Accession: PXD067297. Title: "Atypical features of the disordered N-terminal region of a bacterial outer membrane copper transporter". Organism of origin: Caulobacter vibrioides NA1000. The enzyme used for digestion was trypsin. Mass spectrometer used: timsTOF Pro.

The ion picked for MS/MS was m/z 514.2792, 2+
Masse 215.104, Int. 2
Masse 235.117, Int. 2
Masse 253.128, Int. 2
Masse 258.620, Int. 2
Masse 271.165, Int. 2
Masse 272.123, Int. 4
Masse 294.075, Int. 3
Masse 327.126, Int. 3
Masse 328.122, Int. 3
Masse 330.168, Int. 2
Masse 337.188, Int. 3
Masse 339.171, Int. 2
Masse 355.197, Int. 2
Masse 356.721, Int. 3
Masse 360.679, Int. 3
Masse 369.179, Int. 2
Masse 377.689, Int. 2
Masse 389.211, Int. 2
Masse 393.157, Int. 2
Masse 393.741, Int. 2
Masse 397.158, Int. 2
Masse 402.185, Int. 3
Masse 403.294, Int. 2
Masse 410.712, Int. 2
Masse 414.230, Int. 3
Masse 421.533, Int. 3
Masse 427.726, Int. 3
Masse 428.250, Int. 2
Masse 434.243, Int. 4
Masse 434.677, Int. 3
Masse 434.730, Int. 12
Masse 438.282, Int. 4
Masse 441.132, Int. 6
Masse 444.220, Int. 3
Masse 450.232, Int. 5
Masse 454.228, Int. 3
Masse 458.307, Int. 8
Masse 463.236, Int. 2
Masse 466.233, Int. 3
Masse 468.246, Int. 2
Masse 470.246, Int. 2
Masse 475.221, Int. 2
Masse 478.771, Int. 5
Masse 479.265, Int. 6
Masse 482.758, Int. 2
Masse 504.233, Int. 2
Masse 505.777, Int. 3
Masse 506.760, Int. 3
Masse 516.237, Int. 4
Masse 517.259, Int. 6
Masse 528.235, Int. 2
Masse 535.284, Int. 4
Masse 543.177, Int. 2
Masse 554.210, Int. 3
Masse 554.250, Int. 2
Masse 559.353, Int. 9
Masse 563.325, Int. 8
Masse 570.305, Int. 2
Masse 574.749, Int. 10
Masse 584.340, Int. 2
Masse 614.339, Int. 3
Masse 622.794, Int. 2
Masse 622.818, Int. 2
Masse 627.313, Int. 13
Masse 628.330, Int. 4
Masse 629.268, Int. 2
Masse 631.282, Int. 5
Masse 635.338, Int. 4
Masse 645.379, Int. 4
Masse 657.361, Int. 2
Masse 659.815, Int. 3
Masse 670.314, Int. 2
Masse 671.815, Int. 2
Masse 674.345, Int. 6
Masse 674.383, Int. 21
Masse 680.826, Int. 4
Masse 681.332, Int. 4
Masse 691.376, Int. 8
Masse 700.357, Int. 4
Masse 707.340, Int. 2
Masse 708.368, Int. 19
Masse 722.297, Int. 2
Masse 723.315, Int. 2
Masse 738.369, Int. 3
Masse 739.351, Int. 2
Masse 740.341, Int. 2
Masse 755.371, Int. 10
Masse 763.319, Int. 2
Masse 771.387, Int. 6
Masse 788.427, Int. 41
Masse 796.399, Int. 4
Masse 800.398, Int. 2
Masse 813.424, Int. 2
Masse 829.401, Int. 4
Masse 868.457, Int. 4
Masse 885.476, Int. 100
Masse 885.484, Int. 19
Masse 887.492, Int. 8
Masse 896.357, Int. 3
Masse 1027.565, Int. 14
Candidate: AAPNDTGLLR
Estimated probability: 99%
Modified residues: none; Elemental formula: C43H74N14O15; Precursor error: -1.9 ppm; Matched intensity: 37%; Protein's organism: Caulobacter vibrioides; Neutral mass: 1026.544 Da; Order not shown by the fragments: G7-R10
Explained peaks:
458.307: y4
559.353: y5
674.383: y6
788.427: y7
885.476: y8
657.361: y6-NH3
868.457: y8-NH3
434.243: y8-H2O++
434.730: y8-NH3++
470.246: y9-NH3++